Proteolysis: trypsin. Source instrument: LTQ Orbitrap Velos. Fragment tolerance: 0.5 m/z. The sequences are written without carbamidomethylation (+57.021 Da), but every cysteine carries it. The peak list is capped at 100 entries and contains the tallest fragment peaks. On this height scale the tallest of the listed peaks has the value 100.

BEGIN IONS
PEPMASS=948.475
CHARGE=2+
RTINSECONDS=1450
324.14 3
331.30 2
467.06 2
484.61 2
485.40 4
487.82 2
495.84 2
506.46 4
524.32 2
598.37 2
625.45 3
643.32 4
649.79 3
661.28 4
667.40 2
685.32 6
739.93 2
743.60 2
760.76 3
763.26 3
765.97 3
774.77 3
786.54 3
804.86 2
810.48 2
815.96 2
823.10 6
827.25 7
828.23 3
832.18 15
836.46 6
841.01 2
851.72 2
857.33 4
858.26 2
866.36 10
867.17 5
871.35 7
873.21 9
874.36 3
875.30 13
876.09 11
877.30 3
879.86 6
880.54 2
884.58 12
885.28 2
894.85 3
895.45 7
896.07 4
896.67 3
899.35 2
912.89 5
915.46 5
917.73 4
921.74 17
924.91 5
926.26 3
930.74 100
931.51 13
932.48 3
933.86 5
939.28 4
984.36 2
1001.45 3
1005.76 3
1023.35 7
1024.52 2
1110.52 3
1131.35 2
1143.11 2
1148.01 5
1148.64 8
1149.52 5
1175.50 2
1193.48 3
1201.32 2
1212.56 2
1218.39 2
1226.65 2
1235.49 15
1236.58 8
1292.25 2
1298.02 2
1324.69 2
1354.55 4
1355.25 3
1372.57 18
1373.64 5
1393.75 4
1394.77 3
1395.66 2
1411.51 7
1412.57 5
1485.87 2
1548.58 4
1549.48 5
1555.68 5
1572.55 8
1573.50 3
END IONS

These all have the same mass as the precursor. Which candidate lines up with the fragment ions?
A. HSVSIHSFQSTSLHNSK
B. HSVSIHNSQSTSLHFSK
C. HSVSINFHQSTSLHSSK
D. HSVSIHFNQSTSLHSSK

A.

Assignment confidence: 99%
Peak annotations:
598.37: y5
685.32: y6
873.21: y8
1001.45: y9
1148.64: y10
1235.49: y11
1372.57: y12
1572.55: y14
324.14: b3
524.32: b5
661.28: b6
895.45: b8
1023.35: b9
1110.52: b10
1411.51: b13
1548.58: b14
832.18: b15^2
875.30: b16^2
1218.39: y11-17
1354.55: y12-18
1555.68: y14-17
643.32: b6-18
1193.48: b11-18
866.36: b16-18^2
874.36: y8+i
1024.52: b9+i
1149.52: y10+i
1236.58: y11+i
1373.64: y12+i
1412.57: b13+i
1573.50: y14+i